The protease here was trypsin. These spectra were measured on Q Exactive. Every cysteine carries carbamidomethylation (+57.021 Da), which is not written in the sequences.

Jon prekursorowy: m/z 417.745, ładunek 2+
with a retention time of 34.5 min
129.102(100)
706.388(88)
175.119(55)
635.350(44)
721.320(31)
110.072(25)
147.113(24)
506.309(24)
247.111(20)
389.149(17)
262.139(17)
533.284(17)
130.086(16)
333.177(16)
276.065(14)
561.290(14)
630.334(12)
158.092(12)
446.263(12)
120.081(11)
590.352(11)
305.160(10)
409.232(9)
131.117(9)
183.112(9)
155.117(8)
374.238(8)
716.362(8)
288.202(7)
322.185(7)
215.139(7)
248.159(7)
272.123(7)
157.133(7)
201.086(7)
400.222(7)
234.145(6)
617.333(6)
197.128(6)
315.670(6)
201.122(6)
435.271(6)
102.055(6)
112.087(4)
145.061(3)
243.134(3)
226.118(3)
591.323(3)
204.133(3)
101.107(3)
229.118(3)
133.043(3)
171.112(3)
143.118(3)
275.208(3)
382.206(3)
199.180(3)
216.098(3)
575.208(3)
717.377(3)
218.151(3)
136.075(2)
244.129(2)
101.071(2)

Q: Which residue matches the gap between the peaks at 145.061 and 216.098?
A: The gap comes to 71.037. The residue that fits is alanine (A), residue mass 71.037.

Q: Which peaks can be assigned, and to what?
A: 175.119: y1 +R | 288.202: y2 +L | 435.271: y3 +F | 506.309: y4 +A | 145.061: b1 +(carb)-T | 216.098: b2 +A | 400.222: b4 +IA | 158.092: y1-NH3 | 382.206: b4-H2O | 409.232: prec-NH3++ | 112.087: Imm-R-NH3 | 120.081: Imm-F

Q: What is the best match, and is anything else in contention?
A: (carb)-TAIAFLR
Certainty: probable, 85%

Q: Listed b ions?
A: b1, b2 and b4.

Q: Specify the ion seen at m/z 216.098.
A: m/z 216.098 = b2; the first 2 residues (TA), charge 1+.

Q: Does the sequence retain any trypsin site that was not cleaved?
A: No, none.

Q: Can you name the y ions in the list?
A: y1, y2, y3 and y4.